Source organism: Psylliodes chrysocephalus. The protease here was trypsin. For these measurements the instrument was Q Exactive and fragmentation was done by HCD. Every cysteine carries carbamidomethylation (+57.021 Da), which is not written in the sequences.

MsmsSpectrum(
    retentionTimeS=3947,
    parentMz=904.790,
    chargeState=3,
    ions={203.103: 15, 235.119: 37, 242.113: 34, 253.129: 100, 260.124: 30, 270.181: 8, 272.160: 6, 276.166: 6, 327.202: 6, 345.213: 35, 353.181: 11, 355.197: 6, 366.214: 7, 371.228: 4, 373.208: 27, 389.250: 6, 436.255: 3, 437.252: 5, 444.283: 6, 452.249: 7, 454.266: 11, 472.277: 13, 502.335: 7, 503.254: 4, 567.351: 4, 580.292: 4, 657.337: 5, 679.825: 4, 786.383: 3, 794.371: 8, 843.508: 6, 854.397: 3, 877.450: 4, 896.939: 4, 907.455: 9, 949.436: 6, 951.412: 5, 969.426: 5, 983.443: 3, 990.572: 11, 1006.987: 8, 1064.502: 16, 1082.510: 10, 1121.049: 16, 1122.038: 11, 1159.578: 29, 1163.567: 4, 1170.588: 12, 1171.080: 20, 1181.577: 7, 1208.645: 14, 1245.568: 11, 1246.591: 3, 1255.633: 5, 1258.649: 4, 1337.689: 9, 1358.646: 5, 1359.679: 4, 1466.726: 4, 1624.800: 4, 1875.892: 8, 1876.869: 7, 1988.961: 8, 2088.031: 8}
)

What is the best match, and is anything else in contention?
  TTGIVLDSGDGVTHTVPIYEGYALPH, 0.99

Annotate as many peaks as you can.
b2 (203.103); y2-18 (235.119); b3-18 (242.113); y2 (253.129); b3 (260.124); GIV internal (270.181); TGI internal (272.160); a4 (345.213); b4-18 (355.197); y3 (366.214); TGIV internal (371.228); b4 (373.208); y4 (437.252); a5 (444.283); b5-18 (454.266); b5 (472.277); PIYE internal (503.254); b6-18 (567.351); y10^2 (580.292); y6 (657.337); y7 (786.383); y16^2 (877.450); y8 (949.436); y19^2 (1006.987); y20^2 (1064.502); y21^2 (1121.049); y10 (1159.578); y22^2 (1170.588); y22^2 13C (1171.080); y24^2 (1255.633); y11 (1258.649)

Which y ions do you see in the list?
y2, y3, y4, y6, y7, y8, y10, y11, y16, y19, y20, y21, y22 and y24.

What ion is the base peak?
That's y2 at m/z 253.129, in other words the last 2 residues (PH), charge 1+.